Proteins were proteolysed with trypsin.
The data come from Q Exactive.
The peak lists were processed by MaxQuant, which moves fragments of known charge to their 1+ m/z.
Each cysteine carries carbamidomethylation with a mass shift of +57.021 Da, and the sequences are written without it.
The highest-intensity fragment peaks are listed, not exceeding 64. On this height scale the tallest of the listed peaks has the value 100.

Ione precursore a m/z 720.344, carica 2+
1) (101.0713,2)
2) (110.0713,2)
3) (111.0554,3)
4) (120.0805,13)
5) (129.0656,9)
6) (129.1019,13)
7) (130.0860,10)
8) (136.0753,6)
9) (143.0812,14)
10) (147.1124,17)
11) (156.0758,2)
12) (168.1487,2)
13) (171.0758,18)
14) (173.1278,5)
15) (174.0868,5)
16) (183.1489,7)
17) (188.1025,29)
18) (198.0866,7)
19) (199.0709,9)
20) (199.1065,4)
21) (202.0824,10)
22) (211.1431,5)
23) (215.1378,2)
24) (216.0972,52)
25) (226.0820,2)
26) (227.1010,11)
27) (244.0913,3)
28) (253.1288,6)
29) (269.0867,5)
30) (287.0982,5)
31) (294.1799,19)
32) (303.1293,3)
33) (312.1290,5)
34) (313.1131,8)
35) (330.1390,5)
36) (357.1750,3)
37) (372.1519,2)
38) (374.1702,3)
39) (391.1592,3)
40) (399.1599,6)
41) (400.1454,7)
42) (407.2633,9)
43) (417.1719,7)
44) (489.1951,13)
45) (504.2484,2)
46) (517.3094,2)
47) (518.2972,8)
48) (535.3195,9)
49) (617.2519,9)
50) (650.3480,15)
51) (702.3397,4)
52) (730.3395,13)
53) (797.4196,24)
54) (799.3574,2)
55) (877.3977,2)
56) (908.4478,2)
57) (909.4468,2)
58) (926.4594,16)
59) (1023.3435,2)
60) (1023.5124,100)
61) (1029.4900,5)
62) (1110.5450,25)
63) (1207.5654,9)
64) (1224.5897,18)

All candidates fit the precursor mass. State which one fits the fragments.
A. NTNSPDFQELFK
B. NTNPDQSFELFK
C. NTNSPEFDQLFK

Option: C; peptide: NTNSPEFDQLFK. The number of matched b and y ions is 10 for A, 7 for B and 13 for C.

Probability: 0.99
Ions assigned: [(1023.51, "y8"), (216.10, "b2"), (188.10, "a2"), (1110.55, "y9"), (797.42, "y6"), (294.18, "y2"), (1224.59, "y10"), (147.11, "y1"), (926.46, "y7"), (650.35, "y5"), (730.34, "int(PEFDQL)"), (120.08, "Imm-F"), (489.20, "int(PEFD)"), (129.10, "y1-H2O"), (227.10, "int(PE)"), (130.09, "y1-NH3"), (202.08, "int(NS)"), (535.32, "y4"), (407.26, "y3"), (199.07, "b2-NH3"), (617.25, "int(PEFDQ)"), (1207.57, "y10-NH3"), (518.30, "y4-NH3"), (313.11, "b3-NH3"), (400.15, "b4-NH3"), (198.09, "b2-H2O"), (417.17, "b4"), (399.16, "b4-H2O"), (330.14, "b3"), (174.09, "int(NS-CO)"), (312.13, "b3-H2O"), (199.11, "int(PE-CO)"), (244.09, "int(DQ)"), (303.13, "int(TNS)"), (374.17, "int(PEF)"), (357.18, "int(DQL)"), (391.16, "int(FDQ)"), (101.07, "Imm-Q"), (909.45, "y7-H2O M+1"), (517.31, "y4-H2O"), (908.45, "y7-H2O")]